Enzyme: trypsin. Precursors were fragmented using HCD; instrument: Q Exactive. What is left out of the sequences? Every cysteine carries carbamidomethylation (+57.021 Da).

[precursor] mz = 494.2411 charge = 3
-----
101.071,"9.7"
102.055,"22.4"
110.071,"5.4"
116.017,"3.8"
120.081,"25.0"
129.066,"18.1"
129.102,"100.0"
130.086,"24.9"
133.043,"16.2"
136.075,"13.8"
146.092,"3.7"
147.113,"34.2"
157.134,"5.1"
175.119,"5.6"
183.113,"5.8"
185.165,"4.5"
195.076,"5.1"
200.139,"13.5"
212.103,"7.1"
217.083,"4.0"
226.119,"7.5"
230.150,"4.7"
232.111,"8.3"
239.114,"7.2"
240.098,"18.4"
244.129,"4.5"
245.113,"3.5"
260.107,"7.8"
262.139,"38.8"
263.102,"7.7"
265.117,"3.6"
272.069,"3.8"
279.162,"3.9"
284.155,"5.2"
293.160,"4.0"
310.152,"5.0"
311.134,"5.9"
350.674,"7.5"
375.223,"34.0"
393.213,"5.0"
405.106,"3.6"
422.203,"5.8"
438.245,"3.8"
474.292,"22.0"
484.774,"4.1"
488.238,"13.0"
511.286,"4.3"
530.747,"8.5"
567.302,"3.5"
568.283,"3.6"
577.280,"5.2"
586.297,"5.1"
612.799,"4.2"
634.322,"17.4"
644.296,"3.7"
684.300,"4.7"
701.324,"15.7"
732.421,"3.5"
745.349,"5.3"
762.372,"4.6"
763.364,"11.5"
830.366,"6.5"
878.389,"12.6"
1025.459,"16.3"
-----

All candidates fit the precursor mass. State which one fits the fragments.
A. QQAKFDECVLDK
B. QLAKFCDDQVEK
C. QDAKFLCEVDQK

The answer is A. b and y ions matched: 10 for A, 2 for B and 1 for C.

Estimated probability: 99%
Annotation: y(1)-18 = 129.102 | y(2) = 262.139 | y(1) = 147.113 | y(3) = 375.223 | immonium F = 120.081 | y(1)-17 = 130.086 | immonium E = 102.055 | y(4) = 474.292 | b(2)-17 = 240.098 | y(5) = 634.322 | y(8) = 1025.459 | immonium C(cam) = 133.043 | b(6)-17 = 701.324 | int AK = 200.139 | prec-18^3+ = 488.238 | y(7) = 878.389 | y(6) = 763.364 | a(1) = 101.071 | int CV-28 = 232.111 | int CV = 260.107 | int FD = 263.102 | b(6)-18^2+ = 350.674 | b(2)-18 = 239.114 | b(7)-17 = 830.366 | b(3)-17 = 311.134 | y(6)-18 = 745.349 | y(9)^2+ = 577.280 | b(5)-17 = 586.297 | b(3)-18 = 310.152 | y(2)-18 = 244.129 | y(10)^2+ = 612.799 | b(5)-18^2+ = 293.160 | b(4)-18 = 438.245 | int DEC = 405.106 | y(2)-17 = 245.113